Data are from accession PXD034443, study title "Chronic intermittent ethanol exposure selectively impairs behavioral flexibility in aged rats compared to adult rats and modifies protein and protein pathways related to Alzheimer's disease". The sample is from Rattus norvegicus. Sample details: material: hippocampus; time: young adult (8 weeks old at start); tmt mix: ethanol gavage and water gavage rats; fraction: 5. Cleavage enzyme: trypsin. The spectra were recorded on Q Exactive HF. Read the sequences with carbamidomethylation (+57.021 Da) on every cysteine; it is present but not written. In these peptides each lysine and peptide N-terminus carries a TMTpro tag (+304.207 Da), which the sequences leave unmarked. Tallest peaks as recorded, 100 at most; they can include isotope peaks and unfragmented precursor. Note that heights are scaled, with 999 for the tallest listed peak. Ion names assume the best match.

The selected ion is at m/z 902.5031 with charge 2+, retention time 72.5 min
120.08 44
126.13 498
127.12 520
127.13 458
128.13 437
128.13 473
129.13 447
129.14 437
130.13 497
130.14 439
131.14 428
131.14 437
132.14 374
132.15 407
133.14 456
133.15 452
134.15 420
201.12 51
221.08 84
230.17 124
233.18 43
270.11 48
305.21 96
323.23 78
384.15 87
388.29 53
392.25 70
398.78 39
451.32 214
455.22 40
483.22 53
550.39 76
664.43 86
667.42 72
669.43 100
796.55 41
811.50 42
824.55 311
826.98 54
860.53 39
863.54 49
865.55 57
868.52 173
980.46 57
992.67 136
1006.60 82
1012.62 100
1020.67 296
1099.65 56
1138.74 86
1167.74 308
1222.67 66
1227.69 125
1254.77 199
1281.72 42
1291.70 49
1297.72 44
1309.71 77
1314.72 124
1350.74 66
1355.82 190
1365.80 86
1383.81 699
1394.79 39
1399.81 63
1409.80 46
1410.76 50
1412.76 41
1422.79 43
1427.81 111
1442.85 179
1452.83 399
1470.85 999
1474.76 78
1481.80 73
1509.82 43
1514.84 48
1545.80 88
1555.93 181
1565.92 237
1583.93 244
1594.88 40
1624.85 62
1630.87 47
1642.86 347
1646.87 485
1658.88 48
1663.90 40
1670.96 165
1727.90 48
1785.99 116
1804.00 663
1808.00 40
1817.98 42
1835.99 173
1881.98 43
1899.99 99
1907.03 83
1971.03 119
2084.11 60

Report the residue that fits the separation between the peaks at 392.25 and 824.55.
The interval measures 432.30 and matches lysine (K) with a TMTpro tag, residue mass 432.30.

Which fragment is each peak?
120.08: Imm-F, 126.13: tag reporter, 127.12: tag reporter, 127.13: tag reporter, 128.13: tag reporter, 128.13: tag reporter, 129.13: tag reporter, 129.14: tag reporter, 130.13: tag reporter, 130.14: tag reporter, 131.14: tag reporter, 131.14: tag reporter, 132.14: tag reporter, 132.15: tag reporter, 133.14: tag reporter, 133.15: tag reporter, 134.15: tag reporter, 221.08: y2, 305.21: intact tag, 392.25: b1, 796.55: a2, 824.55: b2, 826.98: b10-H2O++, 980.46: y9, 992.67: a4, 1020.67: b4, 1167.74: b5, 1254.77: b6, 1355.82: a7, 1365.80: b7-H2O, 1383.81: b7, 1412.76: y10, 1442.85: a8, 1452.83: b8-H2O, 1470.85: b8, 1555.93: a9, 1565.92: b9-H2O, 1583.93: b9, 1670.96: b10, 1804.00: p

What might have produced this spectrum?
SKPVFSESLSD
Probability: 99%

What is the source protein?
Mitochondrial import inner membrane translocase subunit Tim8 A (Timm8a, Q9WVA1), residues 87 to 97.

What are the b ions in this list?
b1, b2, b4, b5, b6, b7, b8, b9 and b10.